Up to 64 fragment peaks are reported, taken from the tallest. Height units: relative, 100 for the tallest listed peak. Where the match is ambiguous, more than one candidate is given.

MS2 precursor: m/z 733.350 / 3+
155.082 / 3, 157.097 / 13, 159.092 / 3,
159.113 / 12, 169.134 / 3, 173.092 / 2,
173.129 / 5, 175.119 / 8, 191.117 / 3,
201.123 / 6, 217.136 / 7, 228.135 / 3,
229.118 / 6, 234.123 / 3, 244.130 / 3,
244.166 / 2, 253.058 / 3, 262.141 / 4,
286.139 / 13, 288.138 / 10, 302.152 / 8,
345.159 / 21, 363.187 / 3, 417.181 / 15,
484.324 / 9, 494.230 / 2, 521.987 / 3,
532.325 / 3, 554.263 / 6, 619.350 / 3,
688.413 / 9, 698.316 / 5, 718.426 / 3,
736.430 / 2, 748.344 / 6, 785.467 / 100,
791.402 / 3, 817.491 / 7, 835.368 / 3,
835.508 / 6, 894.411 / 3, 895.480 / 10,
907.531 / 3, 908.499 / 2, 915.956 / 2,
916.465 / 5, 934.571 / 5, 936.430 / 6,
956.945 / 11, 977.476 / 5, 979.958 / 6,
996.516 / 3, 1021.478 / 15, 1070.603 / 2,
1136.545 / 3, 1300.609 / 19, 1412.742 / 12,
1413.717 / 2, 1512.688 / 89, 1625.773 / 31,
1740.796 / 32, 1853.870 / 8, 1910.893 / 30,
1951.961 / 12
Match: [Carbamyl]-IMGLDLPDGGHLTHGFMTDK
Certainty: probable, 90%
Alternative assignments: none
Formula: C95H148N26O30S2
Theoretical neutral mass: 2197.0296 Da
Bonds covered: 13 of 19
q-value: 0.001
Source protein: Serine hydroxymethyltransferase (NEMVEDRAFT_v1g129467, A7SS63)
Residues: 128-147
Taxon: Nematostella vectensis
Neutral mass: 2197.028 Da
Identified fragments: {"157.097": "b1+", "173.092": "y3-H2O++", "201.123": "int LD-CO", "229.118": "int LD", "244.130": "y2-H2O+", "262.141": "y2+", "286.139": "int GLD", "288.138": "b2+", "302.152": "int MGL", "345.159": "b3+", "363.187": "y3+", "417.181": "int MGLD", "494.230": "y4+", "698.316": "y6+", "748.344": "y14-NH3++", "835.368": "y7+", "936.430": "y8+", "1021.478": "y19++", "1300.609": "y12+", "1512.688": "y14+", "1625.773": "y15+", "1740.796": "y16+", "1853.870": "y17+", "1910.893": "y18+"}

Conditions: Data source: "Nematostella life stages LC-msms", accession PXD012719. The sample analysed here came from Nematostella vectensis. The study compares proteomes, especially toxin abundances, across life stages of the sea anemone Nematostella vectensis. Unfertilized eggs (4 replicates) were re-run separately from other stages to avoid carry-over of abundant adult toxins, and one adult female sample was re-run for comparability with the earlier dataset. The peptides result from digestion with trypsin. The experiment used Q Exactive as its mass spectrometer. Processing: isotope clusters collapsed and converted to charge 1; other peaks left as measured.